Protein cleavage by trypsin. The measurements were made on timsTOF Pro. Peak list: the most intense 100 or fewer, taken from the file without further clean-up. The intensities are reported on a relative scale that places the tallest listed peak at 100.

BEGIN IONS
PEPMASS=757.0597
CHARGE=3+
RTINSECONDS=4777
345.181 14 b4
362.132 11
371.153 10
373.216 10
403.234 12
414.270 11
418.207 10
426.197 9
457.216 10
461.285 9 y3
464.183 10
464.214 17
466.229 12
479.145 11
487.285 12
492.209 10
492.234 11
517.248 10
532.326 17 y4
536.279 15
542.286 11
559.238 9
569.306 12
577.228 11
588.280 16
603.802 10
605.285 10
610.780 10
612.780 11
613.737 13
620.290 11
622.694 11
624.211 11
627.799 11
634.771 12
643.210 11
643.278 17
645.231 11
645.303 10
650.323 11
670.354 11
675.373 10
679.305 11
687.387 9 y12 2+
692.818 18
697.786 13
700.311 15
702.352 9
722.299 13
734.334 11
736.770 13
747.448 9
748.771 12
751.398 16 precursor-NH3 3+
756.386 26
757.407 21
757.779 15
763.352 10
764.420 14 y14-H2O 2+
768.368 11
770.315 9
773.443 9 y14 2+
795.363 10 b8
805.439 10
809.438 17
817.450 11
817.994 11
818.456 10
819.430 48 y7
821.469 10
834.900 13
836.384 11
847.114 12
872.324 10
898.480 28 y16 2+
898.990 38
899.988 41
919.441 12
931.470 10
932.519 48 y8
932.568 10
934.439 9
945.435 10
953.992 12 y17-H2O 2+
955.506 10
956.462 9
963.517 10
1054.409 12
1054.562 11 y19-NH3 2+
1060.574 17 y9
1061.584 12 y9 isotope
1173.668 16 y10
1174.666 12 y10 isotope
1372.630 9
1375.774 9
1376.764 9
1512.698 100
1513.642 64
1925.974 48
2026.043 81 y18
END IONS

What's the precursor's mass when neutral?
Computed: 2268.157 Da. Method: (m/z − 1.00728) × 3.

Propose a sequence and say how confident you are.
GSVTEYSATSILQISAEAWKK (0.99)

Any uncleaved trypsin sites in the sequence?
Total missed: 1 (after K20).

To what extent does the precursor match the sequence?
Referenced to the computed m/z of 757.0619, the error is -2.9 ppm.

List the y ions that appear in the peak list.
y3, y4, y7, y8, y9, y10, y12, y14, y16 and y18.

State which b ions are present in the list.
b4 and b8.